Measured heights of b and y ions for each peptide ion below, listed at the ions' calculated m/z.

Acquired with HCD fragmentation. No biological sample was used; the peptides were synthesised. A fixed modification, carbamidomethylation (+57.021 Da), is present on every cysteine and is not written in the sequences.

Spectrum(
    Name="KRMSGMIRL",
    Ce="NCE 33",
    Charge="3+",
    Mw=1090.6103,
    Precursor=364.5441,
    peaks=[
    (132.10,0.06,"y1"),
    (208.63,0.01,"b3++"),
    (266.67,0.01,"y4++"),
    (280.65,0.02,"b5++"),
    (285.20,0.04,"b2"),
    (288.20,0.86,"y2"),
    (401.29,1.00,"y3"),
    (482.26,0.34,"y8++"),
    (532.33,0.35,"y4"),
    (560.30,0.06,"b5"),
    (589.35,0.36,"y5"),
    (676.38,0.22,"y6"),
    (691.34,0.03,"b6"),
    (807.42,0.06,"y7")
]
)

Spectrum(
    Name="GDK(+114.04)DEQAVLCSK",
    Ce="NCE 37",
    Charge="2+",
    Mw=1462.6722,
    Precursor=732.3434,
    peaks=[
    (147.11,0.16,"y1"),
    (173.06,0.04,"b2"),
    (234.14,0.49,"y2"),
    (394.18,1.00,"y3"),
    (415.19,0.22,"b3"),
    (507.26,0.83,"y4"),
    (530.22,0.07,"b4"),
    (606.33,0.27,"y5"),
    (646.32,0.01,"y10++"),
    (677.37,0.32,"y6"),
    (805.42,0.11,"y7"),
    (858.36,0.03,"b7"),
    (934.47,0.15,"y8"),
    (957.43,0.03,"b8"),
    (1049.49,0.20,"y9")
]
)

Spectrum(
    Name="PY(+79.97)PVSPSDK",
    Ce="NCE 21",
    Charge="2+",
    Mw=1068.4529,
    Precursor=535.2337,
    peaks=[
    (147.11,0.20,"y1"),
    (262.14,0.06,"y2"),
    (341.09,0.91,"b2"),
    (446.22,0.25,"y4"),
    (533.26,0.13,"y5"),
    (537.21,0.12,"b4"),
    (624.24,0.27,"b5"),
    (729.38,1.00,"y7"),
    (808.33,0.04,"b7"),
    (923.35,0.28,"b8"),
    (972.41,0.04,"y8")
]
)